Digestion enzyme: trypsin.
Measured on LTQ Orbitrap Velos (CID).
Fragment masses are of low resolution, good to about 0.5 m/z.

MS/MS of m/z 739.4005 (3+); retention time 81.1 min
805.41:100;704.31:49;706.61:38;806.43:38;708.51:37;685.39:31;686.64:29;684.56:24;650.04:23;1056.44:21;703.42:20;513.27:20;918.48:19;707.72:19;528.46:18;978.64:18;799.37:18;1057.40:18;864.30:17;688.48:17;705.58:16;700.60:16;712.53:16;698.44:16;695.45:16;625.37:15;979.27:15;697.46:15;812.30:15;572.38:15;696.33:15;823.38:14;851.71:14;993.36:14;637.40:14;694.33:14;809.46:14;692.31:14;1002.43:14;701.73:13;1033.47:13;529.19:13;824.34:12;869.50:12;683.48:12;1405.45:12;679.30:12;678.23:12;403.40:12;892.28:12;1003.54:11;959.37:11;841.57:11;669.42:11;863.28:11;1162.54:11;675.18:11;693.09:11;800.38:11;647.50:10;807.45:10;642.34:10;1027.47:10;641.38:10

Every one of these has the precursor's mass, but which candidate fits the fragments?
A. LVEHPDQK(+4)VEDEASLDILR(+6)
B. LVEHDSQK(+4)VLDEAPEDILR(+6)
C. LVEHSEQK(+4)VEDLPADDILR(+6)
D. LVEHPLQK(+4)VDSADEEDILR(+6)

Chosen: C (LVEHSEQK(+4)VEDLPADDILR(+6)).

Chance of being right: 99%
Ions assigned:
403.40	y7++ or b7-H2O++
637.40	y5
650.04	b11++
695.45	b6
697.46	y12++ or b12-H2O++
706.61	b12++
708.51	y6
805.41	y7
806.43	y7 13C
823.38	b7
869.50	y15++
918.48	y8
1002.43	y17++
1033.47	y9
1162.54	y10